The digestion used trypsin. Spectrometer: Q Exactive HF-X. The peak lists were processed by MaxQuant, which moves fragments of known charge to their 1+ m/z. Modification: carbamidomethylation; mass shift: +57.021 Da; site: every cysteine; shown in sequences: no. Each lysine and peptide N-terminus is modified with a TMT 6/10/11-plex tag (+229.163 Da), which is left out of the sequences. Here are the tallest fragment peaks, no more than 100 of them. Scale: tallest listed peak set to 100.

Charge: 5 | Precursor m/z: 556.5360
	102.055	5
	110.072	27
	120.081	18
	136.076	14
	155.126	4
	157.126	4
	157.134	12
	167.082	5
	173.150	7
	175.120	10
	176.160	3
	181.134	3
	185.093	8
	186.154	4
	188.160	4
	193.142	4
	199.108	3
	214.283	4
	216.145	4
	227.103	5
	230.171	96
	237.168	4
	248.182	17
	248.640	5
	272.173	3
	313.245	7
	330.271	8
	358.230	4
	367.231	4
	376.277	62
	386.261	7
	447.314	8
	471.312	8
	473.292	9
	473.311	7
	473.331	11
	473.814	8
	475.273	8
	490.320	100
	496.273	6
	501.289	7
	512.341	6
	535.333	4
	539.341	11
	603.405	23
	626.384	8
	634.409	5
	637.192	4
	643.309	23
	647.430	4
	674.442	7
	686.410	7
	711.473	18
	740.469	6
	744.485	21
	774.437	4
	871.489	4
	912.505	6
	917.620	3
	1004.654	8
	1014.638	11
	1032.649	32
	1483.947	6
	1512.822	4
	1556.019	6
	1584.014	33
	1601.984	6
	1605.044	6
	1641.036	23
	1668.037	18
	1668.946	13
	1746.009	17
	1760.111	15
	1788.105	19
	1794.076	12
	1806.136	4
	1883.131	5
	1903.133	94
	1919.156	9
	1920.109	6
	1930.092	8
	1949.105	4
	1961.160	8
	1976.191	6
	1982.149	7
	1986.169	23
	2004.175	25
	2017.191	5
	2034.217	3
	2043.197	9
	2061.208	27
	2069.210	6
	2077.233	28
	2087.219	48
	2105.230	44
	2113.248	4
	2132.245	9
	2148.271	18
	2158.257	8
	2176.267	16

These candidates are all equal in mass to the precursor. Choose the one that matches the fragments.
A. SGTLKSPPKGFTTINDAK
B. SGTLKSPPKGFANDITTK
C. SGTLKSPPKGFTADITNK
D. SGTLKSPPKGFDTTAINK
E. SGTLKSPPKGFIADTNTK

Choose D, SGTLKSPPKGFDTTAINK. The counts of b and y ions that match are 8 for A, 7 for B, 8 for C, 14 for D and 9 for E.

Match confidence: 0.99
Annotated peaks:
- 120.081: F immonium
- 167.082: int SP-18
- 185.093: int SP
- 230.171: whole tag
- 376.277: y1
- 473.292: y2-17
- 473.311: b5^2
- 475.273: b3
- 490.320: y2
- 512.341: int PKG
- 603.405: y3
- 674.442: y4
- 774.437: int PKGFD
- 871.489: int PPKGFD
- 1004.654: a6
- 1014.638: b6-18
- 1032.649: b6
- 1556.019: a9
- 1584.014: b9
- 1641.036: b10
- 1760.111: a11
- 1788.105: b11
- 1903.133: b12
- 1976.191: a13
- 1986.169: b13-18
- 2004.175: b13
- 2077.233: a14
- 2087.219: b14-18
- 2105.230: b14
- 2148.271: a15
- 2158.257: b15-18
- 2176.267: b15